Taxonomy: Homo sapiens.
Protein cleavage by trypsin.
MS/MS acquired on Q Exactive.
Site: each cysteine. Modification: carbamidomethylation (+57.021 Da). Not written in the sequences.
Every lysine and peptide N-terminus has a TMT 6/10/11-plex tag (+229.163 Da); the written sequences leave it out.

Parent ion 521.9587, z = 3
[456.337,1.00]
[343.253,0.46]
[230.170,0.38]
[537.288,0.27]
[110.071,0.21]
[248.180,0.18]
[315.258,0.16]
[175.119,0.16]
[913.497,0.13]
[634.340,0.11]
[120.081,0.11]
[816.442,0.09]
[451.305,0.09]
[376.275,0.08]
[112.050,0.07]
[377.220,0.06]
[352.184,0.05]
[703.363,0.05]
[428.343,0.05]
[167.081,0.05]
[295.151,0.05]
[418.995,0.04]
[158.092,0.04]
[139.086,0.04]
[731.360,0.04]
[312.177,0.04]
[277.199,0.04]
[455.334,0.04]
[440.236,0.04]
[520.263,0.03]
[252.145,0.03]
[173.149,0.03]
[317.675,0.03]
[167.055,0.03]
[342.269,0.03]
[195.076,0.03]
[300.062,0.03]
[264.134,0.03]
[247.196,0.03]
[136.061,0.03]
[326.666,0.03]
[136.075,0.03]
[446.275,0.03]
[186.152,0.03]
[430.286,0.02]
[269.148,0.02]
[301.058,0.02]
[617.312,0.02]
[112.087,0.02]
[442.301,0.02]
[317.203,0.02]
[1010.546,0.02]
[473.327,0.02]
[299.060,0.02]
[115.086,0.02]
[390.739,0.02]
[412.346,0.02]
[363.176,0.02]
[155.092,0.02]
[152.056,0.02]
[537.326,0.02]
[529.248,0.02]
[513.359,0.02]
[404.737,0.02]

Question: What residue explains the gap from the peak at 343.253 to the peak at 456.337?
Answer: The difference is 113.084, which corresponds to leucine or isoleucine (L/I), residue mass 113.084.

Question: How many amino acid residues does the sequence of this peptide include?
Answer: Residue count: 11.

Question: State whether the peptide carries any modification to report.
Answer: Yes, this peptide has phosphorylation on S6.

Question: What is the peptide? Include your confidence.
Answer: ILPPLS[Phospho]PPQHR
Posterior probability: 0.99
Could also be: -

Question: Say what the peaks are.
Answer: 110.071 imm(H), 112.087 imm(R-NH3), 158.092 y1-NH3, 175.119 y1, 230.170 intact tag, 269.148 y4++, 295.151 y2-NH3, 312.177 y2, 315.258 a1, 317.675 y5++, 343.253 b1, 352.184 y6-H3PO4++, 363.176 internal-PQH, 428.343 a2, 440.236 y3, 456.337 b2, 520.263 y4-NH3, 537.288 y4, 617.312 y5-NH3, 634.340 y5, 703.363 y6-H3PO4, 816.442 y7-H3PO4, 913.497 y8-H3PO4, 1010.546 y9-H3PO4

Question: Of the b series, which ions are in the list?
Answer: b1 and b2.

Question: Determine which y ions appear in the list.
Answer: y1, y2, y3, y4 and y5.

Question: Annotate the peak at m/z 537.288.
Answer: The peak at m/z 537.288 comes from y4, that is, the last 4 residues (PQHR), charge 1+.